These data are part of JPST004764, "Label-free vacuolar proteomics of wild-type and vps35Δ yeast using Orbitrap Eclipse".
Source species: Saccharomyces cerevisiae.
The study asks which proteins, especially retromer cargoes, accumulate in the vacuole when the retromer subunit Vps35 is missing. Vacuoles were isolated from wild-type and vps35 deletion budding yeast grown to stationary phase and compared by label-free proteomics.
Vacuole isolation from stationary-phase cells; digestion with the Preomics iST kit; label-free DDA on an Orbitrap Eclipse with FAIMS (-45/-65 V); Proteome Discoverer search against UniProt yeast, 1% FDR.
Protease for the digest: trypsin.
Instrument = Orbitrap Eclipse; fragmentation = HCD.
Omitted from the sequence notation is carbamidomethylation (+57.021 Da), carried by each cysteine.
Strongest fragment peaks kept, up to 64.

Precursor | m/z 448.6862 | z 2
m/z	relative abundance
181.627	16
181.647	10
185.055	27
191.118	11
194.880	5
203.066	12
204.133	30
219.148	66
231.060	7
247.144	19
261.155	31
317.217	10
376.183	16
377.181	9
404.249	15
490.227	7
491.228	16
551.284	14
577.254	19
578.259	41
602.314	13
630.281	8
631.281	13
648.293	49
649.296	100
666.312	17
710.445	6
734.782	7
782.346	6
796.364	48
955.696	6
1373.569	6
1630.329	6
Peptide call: DDDM(ox)SLGK
Confidence: very high, 99%
Molecular formula: C34H57N9O17S
Calculated monoisotopic mass: 895.3593 Da
Taxon: Saccharomyces cerevisiae
Precursor neutral mass: 895.358 Da
Order taken from the database: G7-K8
Peak annotations:
204.133: y2
317.217: y3
404.249: y4
551.284: y5
666.312: y6
231.060: b2
602.314: y6-CH4SO
203.066: a2
Looks chimeric with: VFASNDGGK (2+), giving b2 247.144, y3 261.155, y4 376.183, y5 490.227, y6 577.254, y7 648.293